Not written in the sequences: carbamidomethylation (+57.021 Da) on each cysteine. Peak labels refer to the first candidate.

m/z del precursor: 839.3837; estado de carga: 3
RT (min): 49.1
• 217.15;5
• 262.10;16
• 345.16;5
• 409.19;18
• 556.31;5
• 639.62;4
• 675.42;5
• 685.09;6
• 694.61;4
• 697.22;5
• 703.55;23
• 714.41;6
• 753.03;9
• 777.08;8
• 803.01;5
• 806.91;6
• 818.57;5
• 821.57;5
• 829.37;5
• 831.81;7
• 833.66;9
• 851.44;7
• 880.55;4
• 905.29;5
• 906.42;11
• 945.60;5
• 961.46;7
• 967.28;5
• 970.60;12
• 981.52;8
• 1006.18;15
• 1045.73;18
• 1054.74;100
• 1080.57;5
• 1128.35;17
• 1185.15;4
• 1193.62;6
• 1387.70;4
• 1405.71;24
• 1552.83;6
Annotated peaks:
m/z 714.41: y6
m/z 851.44: y7 +H
m/z 1080.57: y9 +TK
m/z 1193.62: y10 +L
m/z 1405.71: y12 +PD
m/z 703.55: y12²⁺
m/z 1552.83: y13 +F
m/z 777.08: y13²⁺
m/z 906.42: y15²⁺ +EE
m/z 970.60: y16²⁺ +E
m/z 1006.18: y17²⁺ +A
m/z 1054.74: y18²⁺ +P
m/z 1128.35: y19²⁺ +F
m/z 1185.15: y20²⁺ +N
m/z 262.10: b2 +M[Oxidation]N
m/z 409.19: b3 +F
m/z 1387.70: y12-H2O
m/z 694.61: y12-H2O²⁺
m/z 1045.73: y18-H2O²⁺
Rank 1: M[Oxidation]NFPAEEEFPDLTKHNNHMAK, 99%
Modifications: oxidation on M1; Precursor mass error: +1.3 ppm; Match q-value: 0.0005; Species: Pogona vitticeps

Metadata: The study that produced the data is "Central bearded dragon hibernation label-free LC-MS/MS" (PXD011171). Sample organism: Pogona vitticeps. Protease: trypsin. Data acquired on Orbitrap Fusion Lumos. MS2 resolution: low (0.5 m/z tolerance).